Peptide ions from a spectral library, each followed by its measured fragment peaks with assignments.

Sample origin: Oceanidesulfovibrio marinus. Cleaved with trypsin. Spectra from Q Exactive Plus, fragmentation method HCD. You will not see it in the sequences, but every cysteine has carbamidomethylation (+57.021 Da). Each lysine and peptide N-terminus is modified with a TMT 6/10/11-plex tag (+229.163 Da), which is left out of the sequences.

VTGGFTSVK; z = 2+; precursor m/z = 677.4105
230.170 [1.00] [intact tag]
376.275 [0.57] [y1]
329.238 [0.55] [b1]
1025.581 [0.41] [y8]
301.243 [0.32] [a1]
248.180 [0.30]
1199.697 [0.29]
1196.692 [0.29]
1195.691 [0.24]
1198.697 [0.24]
110.071 [0.21]
430.285 [0.19] [b2]
120.081 [0.18] [immonium F]
655.397 [0.17]
136.076 [0.15]
668.405 [0.15] [p-H2O 2+]
663.423 [0.15] [y4]
924.534 [0.14] [y7]
175.119 [0.14]
644.840 [0.14]
562.377 [0.13] [y3]
475.343 [0.12] [y2]
1124.656 [0.12]
978.544 [0.10] [b8]
691.397 [0.10] [b5]
176.159 [0.10]
433.297 [0.10]
613.291 [0.09]
879.478 [0.08] [b7]
837.514 [0.08]
220.942 [0.08]
169.347 [0.08]
792.444 [0.07] [b6]
169.356 [0.07]
487.307 [0.07] [b3]
156.077 [0.06]
544.326 [0.06] [b4]
173.149 [0.06]
867.511 [0.06] [y6]
317.201 [0.05]
960.529 [0.05] [b8-H2O]
671.430 [0.04]
169.472 [0.04]
447.313 [0.04]
996.555 [0.04]
481.783 [0.04]
188.160 [0.04]
720.405 [0.04]
467.266 [0.04]
175.156 [0.04]
297.155 [0.04]
229.167 [0.04]
1051.504 [0.04]
169.482 [0.04]
386.260 [0.04]
102.055 [0.04]
861.463 [0.04] [b7-H2O]
402.291 [0.04] [a2]
603.315 [0.04]
489.358 [0.04]
558.342 [0.03]
593.326 [0.03]
301.206 [0.03]
810.491 [0.03] [y5]
ID confidence: 99%